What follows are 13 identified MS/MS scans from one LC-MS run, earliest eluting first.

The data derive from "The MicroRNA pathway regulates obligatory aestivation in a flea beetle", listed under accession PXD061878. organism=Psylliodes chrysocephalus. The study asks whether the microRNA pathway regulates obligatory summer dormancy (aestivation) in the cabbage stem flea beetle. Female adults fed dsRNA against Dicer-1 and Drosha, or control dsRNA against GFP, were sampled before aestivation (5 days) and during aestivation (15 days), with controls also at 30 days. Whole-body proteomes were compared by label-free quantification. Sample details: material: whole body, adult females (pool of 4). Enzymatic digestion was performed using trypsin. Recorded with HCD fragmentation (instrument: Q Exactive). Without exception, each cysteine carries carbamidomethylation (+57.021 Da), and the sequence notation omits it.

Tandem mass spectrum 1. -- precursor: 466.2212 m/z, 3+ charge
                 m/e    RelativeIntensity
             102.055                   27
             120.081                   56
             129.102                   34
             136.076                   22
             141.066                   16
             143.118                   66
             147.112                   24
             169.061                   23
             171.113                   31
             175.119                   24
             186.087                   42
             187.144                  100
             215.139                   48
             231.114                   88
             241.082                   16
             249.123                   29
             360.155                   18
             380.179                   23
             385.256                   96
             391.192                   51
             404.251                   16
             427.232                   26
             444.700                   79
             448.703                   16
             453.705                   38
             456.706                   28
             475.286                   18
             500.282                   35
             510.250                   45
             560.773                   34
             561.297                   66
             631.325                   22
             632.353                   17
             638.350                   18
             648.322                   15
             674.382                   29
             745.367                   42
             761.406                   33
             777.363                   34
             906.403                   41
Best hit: EFTLEEEDKEK
Conf.: 99%
Precursor error: +0.9 ppm
Annotation: 102.055 = a1, 120.081 = immonium F, 129.102 = y1-H2O, 147.112 = y1, 249.123 = a2, 360.155 = b3-H2O, 380.179 = y6-H2O++, 404.251 = y3, 444.700 = y7-H2O++, 453.705 = y7++, 510.250 = y8++, 560.773 = y9++, 648.322 = y5, 777.363 = y6, 906.403 = y7

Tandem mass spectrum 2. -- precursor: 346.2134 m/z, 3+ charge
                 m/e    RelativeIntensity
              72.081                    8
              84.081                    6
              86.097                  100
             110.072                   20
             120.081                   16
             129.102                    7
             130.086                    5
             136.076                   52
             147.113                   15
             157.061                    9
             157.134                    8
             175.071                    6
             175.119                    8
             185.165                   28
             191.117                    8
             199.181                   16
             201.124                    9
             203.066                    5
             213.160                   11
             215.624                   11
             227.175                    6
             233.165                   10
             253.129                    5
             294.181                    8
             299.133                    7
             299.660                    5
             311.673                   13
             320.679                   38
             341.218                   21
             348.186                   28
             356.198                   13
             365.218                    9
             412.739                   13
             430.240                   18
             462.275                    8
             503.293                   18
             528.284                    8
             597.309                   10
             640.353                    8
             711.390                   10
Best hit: IVLAHTNLR
Conf.: 99%
Precursor error: -0.5 ppm
Annotation: 72.081 = immonium V, 86.097 = immonium L/I, 110.072 = immonium H, 175.119 = y1, 185.165 = a2, 213.160 = b2, 311.673 = y5-H2O++, 320.679 = y5++, 356.198 = y6++, 412.739 = y7++, 462.275 = y8++, 503.293 = y4, 640.353 = y5, 711.390 = y6

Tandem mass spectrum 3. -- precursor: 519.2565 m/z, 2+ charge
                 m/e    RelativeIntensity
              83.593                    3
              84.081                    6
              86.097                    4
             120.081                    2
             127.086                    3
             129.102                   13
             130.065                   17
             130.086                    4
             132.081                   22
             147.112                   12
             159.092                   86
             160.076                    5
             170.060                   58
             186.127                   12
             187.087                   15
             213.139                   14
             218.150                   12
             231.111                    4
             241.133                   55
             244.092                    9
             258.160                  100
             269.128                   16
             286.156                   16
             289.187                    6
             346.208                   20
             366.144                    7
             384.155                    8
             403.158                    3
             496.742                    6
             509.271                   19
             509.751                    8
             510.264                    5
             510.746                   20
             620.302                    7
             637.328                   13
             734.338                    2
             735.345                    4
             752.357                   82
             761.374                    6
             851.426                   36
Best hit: WVDQYGAAK
Conf.: 99%
Precursor error: +0.6 ppm
Annotation: 84.081 = immonium K-NH3, 129.102 = y1-H2O, 130.086 = y1-NH3, 147.112 = y1, 159.092 = immonium W, 218.150 = y2, 244.092 = int DQ, 258.160 = a2, 286.156 = b2, 289.187 = y3, 346.208 = y4, 509.271 = y5, 510.746 = precursor-NH3++, 620.302 = y6-NH3, 637.328 = y6, 752.357 = y7, 851.426 = y8

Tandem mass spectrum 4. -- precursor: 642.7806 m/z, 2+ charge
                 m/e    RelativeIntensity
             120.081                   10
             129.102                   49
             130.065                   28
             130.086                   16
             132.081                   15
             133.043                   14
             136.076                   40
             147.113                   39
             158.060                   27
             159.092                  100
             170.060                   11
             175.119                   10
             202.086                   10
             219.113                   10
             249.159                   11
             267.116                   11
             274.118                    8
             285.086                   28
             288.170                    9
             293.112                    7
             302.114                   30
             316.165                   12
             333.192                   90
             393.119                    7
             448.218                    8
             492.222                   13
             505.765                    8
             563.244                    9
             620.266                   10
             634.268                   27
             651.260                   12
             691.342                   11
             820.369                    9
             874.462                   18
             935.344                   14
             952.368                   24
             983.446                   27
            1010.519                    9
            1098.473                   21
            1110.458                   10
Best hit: WDYEKDDWK
Conf.: 99%
Precursor error: +0.6 ppm
Annotation: 129.102 = y1-H2O, 130.086 = y1-NH3, 136.076 = immonium Y, 147.113 = y1, 159.092 = immonium W, 274.118 = a2, 293.112 = int YE, 302.114 = b2, 316.165 = y2-NH3, 333.192 = y2, 448.218 = y3, 492.222 = y7++, 563.244 = y4, 634.268 = precursor-NH3++, 691.342 = y5, 935.344 = b7-NH3, 952.368 = b7, 983.446 = y7, 1098.473 = y8

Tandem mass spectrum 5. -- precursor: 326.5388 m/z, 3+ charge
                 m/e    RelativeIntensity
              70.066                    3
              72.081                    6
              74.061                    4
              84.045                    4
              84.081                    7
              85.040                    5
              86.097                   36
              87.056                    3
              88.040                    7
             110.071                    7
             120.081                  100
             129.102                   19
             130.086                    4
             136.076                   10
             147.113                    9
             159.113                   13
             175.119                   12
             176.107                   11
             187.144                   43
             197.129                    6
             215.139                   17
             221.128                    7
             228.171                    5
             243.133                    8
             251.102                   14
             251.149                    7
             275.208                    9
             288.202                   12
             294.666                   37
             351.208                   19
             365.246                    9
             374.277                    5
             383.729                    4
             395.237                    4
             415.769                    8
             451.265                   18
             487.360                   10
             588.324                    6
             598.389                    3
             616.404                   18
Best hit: FTLELVKK
Conf.: 99%
Precursor error: -1.2 ppm
Annotation: 72.081 = immonium V, 74.061 = y1++, 84.045 = immonium E-H2O, 84.081 = immonium K-NH3, 86.097 = immonium L/I, 120.081 = immonium F, 129.102 = y1-H2O, 130.086 = y1-NH3, 147.113 = y1, 187.144 = int TL-CO, 197.129 = int TL-H2O, 215.139 = int TL, 221.128 = a2, 228.171 = int VK, 243.133 = int LE, 275.208 = y2, 365.246 = y6++, 374.277 = y3, 415.769 = y7++, 487.360 = y4, 598.389 = y5-H2O, 616.404 = y5

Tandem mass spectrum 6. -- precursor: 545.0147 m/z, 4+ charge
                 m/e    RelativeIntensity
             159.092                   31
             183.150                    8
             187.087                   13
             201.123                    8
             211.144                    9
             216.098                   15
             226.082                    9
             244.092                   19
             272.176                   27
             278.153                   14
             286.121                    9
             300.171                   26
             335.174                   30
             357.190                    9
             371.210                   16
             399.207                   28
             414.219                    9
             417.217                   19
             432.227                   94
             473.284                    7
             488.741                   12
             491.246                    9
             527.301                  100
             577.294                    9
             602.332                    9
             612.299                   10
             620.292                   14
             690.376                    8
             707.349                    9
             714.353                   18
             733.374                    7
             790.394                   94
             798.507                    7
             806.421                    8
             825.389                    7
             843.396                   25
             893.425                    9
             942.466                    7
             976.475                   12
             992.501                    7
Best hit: NEVAAAHINEWVESQTNHK
Conf.: 90%
Precursor error: -0.0 ppm
Annotation: 159.092 = immonium W, 216.098 = a2, 226.082 = b2-H2O, 244.092 = b2, 612.299 = y16+++, 620.292 = y10-H2O++, 714.353 = y6, 806.421 = b8, 825.389 = y7-H2O, 843.396 = y7, 942.466 = y8

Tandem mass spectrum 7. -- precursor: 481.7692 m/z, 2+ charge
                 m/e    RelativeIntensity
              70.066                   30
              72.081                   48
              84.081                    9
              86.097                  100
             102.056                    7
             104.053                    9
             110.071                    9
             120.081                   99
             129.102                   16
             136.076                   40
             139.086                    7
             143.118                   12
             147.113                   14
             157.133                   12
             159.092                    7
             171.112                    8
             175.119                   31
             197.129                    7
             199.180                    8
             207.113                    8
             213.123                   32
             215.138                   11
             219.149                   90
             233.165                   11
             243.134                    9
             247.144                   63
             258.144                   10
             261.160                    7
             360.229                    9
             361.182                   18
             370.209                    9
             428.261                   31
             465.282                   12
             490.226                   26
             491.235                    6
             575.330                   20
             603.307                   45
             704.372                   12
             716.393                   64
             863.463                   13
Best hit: VFLLEGER
Conf.: 99%
Precursor error: +0.6 ppm
Annotation: 72.081 = immonium V, 86.097 = immonium L/I, 102.056 = immonium E, 120.081 = immonium F, 175.119 = y1, 215.138 = int LE-CO, 219.149 = a2, 233.165 = int FL-CO, 243.134 = int LE, 247.144 = b2, 261.160 = int FL, 360.229 = b3, 361.182 = y3, 490.226 = y4, 603.307 = y5, 716.393 = y6, 863.463 = y7

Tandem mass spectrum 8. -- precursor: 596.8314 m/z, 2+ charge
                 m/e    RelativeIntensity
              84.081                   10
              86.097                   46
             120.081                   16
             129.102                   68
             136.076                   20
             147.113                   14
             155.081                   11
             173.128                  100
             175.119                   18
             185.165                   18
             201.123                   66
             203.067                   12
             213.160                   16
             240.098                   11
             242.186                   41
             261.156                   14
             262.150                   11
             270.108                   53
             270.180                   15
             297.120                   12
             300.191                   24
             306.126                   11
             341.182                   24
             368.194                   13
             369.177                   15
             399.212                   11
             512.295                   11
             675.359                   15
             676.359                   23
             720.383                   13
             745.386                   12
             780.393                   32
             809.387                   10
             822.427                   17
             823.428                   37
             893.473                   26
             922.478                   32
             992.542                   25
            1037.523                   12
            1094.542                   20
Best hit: SIVLNEYLNK
Conf.: 99%
Precursor error: -1.4 ppm
Annotation: 84.081 = immonium K-NH3, 86.097 = immonium L/I, 129.102 = y1-H2O, 136.076 = immonium Y, 147.113 = y1, 173.128 = a2, 201.123 = b2, 261.156 = y2, 300.191 = b3, 780.393 = y6, 893.473 = y7, 992.542 = y8

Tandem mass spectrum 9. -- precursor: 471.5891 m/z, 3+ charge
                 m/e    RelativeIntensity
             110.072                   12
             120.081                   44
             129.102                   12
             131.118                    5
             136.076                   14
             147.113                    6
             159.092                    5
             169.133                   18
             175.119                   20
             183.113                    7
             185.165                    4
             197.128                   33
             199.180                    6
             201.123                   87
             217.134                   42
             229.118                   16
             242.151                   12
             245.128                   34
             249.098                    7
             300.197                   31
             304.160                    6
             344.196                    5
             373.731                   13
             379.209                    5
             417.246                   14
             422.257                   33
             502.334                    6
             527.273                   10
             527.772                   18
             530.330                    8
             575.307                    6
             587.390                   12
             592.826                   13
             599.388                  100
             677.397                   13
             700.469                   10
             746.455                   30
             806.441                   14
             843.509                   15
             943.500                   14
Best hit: DLLQHEFLLER
Conf.: 99%
Precursor error: -0.3 ppm
Annotation: 110.072 = immonium H, 120.081 = immonium F, 175.119 = y1, 201.123 = a2, 229.118 = b2, 304.160 = y2, 379.209 = int LQH, 417.246 = y3, 527.273 = y8-H2O++, 527.772 = y8-NH3++, 530.330 = y4, 592.826 = y9++, 677.397 = y5, 806.441 = y6, 943.500 = y7
Further peaks fit a co-eluting peptide: VPFPLTLR (2+), giving 197.128 = b2, 344.196 = b3, 502.334 = y4, 599.388 = y5, 746.455 = y6, 843.509 = y7

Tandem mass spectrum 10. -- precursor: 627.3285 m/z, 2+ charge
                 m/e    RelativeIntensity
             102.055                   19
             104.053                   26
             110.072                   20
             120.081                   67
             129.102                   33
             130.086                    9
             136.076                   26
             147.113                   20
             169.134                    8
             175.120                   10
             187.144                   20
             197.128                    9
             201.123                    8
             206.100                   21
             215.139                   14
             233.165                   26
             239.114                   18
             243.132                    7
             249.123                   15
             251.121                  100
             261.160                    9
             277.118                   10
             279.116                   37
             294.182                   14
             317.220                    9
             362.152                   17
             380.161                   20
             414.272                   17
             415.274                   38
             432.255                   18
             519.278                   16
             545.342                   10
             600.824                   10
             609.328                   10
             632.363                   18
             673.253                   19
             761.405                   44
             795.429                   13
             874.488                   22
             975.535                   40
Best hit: MFTIELSDVAK
Conf.: 99%
Precursor error: +4.1 ppm
Annotation: 102.055 = immonium E, 104.053 = immonium M, 120.081 = immonium F, 129.102 = y1-H2O, 130.086 = y1-NH3, 147.113 = y1, 187.144 = int TI-CO, 197.128 = int TI-H2O, 201.123 = y2-NH3, 215.139 = int TI, 243.132 = int IE, 249.123 = int FT, 251.121 = a2, 279.116 = b2, 317.220 = y3, 362.152 = b3-H2O, 380.161 = b3, 519.278 = y5, 632.363 = y6, 761.405 = y7, 874.488 = y8, 975.535 = y9

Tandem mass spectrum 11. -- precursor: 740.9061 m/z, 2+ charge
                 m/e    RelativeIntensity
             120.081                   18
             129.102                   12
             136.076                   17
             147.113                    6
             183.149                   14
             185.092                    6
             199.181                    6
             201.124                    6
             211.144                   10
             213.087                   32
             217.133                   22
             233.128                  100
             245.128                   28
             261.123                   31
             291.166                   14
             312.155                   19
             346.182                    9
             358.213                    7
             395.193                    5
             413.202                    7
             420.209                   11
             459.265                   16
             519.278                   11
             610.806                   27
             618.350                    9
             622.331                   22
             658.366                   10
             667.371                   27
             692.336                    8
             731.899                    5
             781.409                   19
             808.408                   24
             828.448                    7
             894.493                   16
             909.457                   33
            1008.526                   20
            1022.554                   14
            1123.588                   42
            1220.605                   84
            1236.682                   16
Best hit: FPLTQLYVVEGSK
Conf.: 99%
Precursor error: +0.2 ppm
Annotation: 120.081 = immonium F, 129.102 = y1-H2O, 136.076 = immonium Y, 147.113 = y1, 217.133 = a2, 245.128 = b2, 291.166 = y3, 358.213 = b3, 420.209 = y4, 459.265 = b4, 519.278 = y5, 618.350 = y6, 658.366 = y12-H2O++, 667.371 = y12++, 731.899 = precursor-H2O++, 781.409 = y7, 894.493 = y8, 1022.554 = y9, 1236.682 = y11

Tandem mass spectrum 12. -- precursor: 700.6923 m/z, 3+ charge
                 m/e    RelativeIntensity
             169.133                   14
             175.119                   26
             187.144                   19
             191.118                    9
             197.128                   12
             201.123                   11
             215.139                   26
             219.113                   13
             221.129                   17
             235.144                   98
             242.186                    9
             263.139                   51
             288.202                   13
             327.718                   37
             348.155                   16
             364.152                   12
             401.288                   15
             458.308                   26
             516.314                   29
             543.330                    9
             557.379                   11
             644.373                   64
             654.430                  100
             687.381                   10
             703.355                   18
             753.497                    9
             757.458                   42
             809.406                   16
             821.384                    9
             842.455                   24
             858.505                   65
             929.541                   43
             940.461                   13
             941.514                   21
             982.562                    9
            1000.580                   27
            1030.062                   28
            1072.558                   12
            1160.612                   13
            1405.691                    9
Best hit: LKQEYFMCAATLQDIIR
Conf.: 99%
Precursor error: +0.3 ppm
Annotation: 175.119 = y1, 242.186 = b2, 288.202 = y2, 401.288 = y3, 516.314 = y4, 644.373 = y5, 757.458 = y6, 858.505 = y7, 929.541 = y8, 940.461 = b7, 982.562 = y9-H2O, 1000.580 = y9, 1160.612 = y10

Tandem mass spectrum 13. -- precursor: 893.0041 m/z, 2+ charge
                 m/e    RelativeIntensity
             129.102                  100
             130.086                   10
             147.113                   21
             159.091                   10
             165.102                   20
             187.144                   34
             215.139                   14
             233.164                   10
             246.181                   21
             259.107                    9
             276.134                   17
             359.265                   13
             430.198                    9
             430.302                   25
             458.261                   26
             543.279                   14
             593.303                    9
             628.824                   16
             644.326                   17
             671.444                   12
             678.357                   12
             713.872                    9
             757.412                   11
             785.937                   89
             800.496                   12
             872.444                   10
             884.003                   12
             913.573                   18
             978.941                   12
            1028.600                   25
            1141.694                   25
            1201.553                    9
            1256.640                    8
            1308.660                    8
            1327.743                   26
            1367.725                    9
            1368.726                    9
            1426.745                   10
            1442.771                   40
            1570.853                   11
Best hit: TLKDGELDLEAAVALVK
Conf.: 99%
Precursor error: +0.3 ppm
Annotation: 129.102 = y1-H2O, 130.086 = y1-NH3, 147.113 = y1, 187.144 = a2, 215.139 = b2, 246.181 = y2, 359.265 = y3, 430.302 = y4, 458.261 = b4, 593.303 = b11++, 628.824 = b12++, 644.326 = b6, 671.444 = y7, 678.357 = b13++, 713.872 = b14++, 757.412 = b7, 785.937 = y15++, 800.496 = y8, 872.444 = b8, 884.003 = precursor-H2O++, 913.573 = y9, 1028.600 = y10, 1141.694 = y11, 1256.640 = b12, 1327.743 = y13, 1426.745 = b14, 1442.771 = y14, 1570.853 = y15